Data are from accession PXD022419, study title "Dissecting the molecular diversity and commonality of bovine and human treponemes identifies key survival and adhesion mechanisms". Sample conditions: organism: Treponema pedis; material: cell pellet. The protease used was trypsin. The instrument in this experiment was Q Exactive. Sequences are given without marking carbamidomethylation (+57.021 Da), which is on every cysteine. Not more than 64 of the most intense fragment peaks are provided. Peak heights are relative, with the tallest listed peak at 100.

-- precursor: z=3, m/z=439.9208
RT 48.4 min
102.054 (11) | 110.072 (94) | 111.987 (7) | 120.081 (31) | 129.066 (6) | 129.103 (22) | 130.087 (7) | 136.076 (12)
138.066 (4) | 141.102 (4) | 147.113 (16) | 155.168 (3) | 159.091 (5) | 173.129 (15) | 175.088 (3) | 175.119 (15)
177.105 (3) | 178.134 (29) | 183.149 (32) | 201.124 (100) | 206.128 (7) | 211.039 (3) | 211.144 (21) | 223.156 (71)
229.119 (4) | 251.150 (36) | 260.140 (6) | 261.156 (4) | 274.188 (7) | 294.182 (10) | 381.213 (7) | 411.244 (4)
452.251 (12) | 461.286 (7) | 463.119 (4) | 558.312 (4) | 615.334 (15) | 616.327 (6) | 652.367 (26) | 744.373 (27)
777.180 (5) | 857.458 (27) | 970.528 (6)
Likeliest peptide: HIPLIEGFHVR (prob. 0.99)
Modifications: none
Molecular formula: C62H96N18O14
Matched intensity: 56%
Bond coverage: 9 of 10
Precursor neutral mass: 1316.741 Da
Order taken from the database: H1-I2
Peak annotations: 102.054 is imm E; 110.072 is imm H; 120.081 is imm F; 175.119 is y1; 183.149 is internal IP-CO; 206.128 is y3^2; 211.144 is internal IP; 223.156 is a2; 251.150 is b2; 274.188 is y2; 411.244 is y3; 461.286 is b4; 558.312 is y4; 615.334 is y5; 744.373 is y6; 857.458 is y7; 970.528 is y8